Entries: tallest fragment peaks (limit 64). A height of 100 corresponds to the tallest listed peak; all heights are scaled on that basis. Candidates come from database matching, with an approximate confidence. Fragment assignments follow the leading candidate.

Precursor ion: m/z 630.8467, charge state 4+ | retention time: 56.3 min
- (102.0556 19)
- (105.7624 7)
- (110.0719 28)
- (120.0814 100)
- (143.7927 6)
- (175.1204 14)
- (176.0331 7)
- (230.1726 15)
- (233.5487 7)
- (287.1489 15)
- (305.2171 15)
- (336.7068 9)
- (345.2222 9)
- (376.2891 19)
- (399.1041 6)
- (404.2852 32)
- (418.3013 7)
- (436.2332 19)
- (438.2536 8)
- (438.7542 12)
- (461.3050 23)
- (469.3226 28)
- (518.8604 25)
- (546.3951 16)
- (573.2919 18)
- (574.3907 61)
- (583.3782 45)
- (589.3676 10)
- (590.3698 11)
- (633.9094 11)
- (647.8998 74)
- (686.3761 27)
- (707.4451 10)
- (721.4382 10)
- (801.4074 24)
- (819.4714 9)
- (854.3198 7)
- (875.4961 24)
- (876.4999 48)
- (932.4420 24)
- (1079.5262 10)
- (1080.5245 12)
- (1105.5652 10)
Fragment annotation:
mz,ion
175.1204,y1 +R
436.2332,y3 +NF
573.2919,y4 +H
287.1489,y4(2+)
686.3761,y5 +L
801.4074,y6 +D
932.4420,y7 +M
1079.5262,y8 +F
469.3226,b3(2+) +(tmtpro)-K(tmtpro)LS
518.8604,b4(2+) +V
583.3782,b5(2+) +E
647.8998,b6(2+) +E
721.4382,b7(2+) +F
102.0556,imm(E)
110.0719,imm(H)
120.0814,imm(F)
305.2171,intact tag
1080.5245,y8 M+1
Ranking: {"(tmtpro)-K(tmtpro)LSVEEFFMDLHNFR": "almost certain"}
Elemental formula: C104[13C]14H180N24[15N]4O30S; Calculated mass: 2519.3492 Da; Precursor error: +3.4 ppm; Explained intensity: 57%; Bonds covered: 11 of 14; Source protein: Protein diaphanous homolog 1 (Diaph1, O08808); Location: 1111-1125; Taxon: Mus musculus; Residues the ladder does not order: K1-S3, N13-F14

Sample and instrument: Taxon: Mus musculus. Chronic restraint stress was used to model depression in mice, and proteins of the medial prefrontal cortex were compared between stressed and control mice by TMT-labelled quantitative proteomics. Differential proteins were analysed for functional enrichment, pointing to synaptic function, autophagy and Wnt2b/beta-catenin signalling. Sample details: material: medial prefrontal cortex. Protein cleavage by trypsin. Instrument of acquisition: Orbitrap Fusion Lumos.